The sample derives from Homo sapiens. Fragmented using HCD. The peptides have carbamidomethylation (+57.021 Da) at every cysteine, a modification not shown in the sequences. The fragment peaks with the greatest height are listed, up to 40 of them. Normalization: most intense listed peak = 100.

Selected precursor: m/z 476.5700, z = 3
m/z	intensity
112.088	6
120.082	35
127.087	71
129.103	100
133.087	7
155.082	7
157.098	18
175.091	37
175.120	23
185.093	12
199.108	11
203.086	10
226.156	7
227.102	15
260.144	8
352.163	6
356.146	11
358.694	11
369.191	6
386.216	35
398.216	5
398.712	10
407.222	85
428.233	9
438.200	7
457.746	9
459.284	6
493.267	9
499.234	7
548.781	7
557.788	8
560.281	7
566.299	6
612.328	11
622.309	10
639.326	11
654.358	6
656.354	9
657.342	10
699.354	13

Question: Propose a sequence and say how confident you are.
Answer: SPEEATPSSRPNR
Probability: 99%
Other possibilities: nothing close

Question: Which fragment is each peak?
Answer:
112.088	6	imm. R-NH3
120.082	35	n/a
127.087	71	n/a
129.103	100	n/a
133.087	7	n/a
155.082	7	n/a
157.098	18	a2
175.091	37	n/a
175.120	23	y1
185.093	12	b2
199.108	11	internal TP
203.086	10	n/a
226.156	7	n/a
227.102	15	internal PE
260.144	8	n/a
352.163	6	n/a
356.146	11	internal PEE
358.694	11	y6++
369.191	6	y3-NH3
386.216	35	y3
398.216	5	y7-H2O++
398.712	10	y7-NH3++
407.222	85	y7++
428.233	9	n/a
438.200	7	n/a
457.746	9	y8++
459.284	6	n/a
493.267	9	y9++
499.234	7	n/a
548.781	7	y10-H2O++
557.788	8	y10++
560.281	7	n/a
566.299	6	n/a
612.328	11	y5-NH3
622.309	10	y11++
639.326	11	internal PSSRPN
654.358	6	n/a
656.354	9	n/a
657.342	10	n/a
699.354	13	y6-NH3

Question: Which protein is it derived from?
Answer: Jupiter microtubule associated homolog 2 (JPT2, Q9H910), residues 30 to 42.

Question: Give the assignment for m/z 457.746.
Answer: Peak m/z 457.746 -> y8++: the last 8 residues (TPSSRPNR), charge 2+.